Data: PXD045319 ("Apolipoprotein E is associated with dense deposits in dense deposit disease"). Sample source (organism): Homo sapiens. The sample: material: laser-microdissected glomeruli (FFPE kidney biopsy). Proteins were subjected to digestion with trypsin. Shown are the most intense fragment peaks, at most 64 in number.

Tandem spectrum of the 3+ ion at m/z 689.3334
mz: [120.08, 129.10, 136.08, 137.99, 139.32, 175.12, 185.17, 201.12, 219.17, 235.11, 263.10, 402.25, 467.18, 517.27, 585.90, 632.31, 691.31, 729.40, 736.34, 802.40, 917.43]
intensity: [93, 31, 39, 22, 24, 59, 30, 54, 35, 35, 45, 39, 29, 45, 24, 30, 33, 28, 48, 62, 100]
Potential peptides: {"DFVM[Oxidation]NLVNSLDIGN[Deamidated]DNIR": "90%"}
Molecular formula: C87H140N24O32S
Bonds covered: 7 of 17
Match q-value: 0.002
Taxon: Homo sapiens
Marked peaks:
y8	917.43
imm. F	120.08
y7	802.40
y1	175.12
internal-SL	201.12
b6	736.34
b2	263.10
y4	517.27
y3	402.25
a2	235.11